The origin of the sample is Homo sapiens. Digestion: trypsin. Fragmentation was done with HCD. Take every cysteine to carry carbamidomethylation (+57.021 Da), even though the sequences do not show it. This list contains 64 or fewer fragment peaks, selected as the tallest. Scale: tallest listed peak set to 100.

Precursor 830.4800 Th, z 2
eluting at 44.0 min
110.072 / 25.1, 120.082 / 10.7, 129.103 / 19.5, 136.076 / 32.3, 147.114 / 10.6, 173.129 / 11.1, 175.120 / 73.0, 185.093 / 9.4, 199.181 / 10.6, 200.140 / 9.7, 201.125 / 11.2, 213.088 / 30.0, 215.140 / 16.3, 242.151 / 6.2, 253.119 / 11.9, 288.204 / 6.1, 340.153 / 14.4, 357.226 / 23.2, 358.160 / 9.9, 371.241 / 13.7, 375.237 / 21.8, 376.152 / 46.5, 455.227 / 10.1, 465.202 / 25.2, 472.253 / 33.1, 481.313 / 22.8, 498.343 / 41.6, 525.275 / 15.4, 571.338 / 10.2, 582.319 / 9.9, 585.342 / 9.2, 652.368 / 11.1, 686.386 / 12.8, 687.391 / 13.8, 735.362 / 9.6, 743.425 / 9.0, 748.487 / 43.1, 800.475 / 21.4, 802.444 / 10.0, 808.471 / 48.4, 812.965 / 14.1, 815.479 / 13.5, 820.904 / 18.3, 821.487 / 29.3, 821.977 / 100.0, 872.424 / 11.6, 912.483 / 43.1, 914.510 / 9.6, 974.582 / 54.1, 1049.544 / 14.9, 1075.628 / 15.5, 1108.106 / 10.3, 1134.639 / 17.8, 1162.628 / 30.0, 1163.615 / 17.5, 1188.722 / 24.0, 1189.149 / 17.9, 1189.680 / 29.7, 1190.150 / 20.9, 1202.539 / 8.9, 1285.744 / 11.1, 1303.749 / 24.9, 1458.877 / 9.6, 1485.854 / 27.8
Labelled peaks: y1 +R = 175.120, y2 +L = 288.204, y4 +PL = 498.343, y6 +HL = 748.487, y8 +PE = 974.582, y9 +T = 1075.628, y10 +L = 1188.722, y11 +D = 1303.749, y11++ = 652.368, b2 +SL = 201.125, b3 +R = 357.226, b4 +D = 472.253, b5 +L = 585.342, b6 +T = 686.386, b8 +PE = 912.483, b9 +H = 1049.544, b9++ = 525.275, b10 +L = 1162.628, b13 +PLL = 1485.854, b13++ = 743.425, y4-NH3 = 481.313, y11-H2O = 1285.744, b4-NH3 = 455.227, a2 = 173.129, a10 = 1134.639, prec-H2O++ = 821.487, prec-NH3++ = 821.977, int. LT = 215.140, H immonium = 110.072
Matches:
1. SLRDLTPEHLPLLR: 99%
Modifications: none; Chemical formula: C74H126N22O21; Monoisotopic mass: 1658.9468 Da; Observed mass: 1658.945 Da; Order not shown by the fragments: S1-L2, P7-E8, P11-L12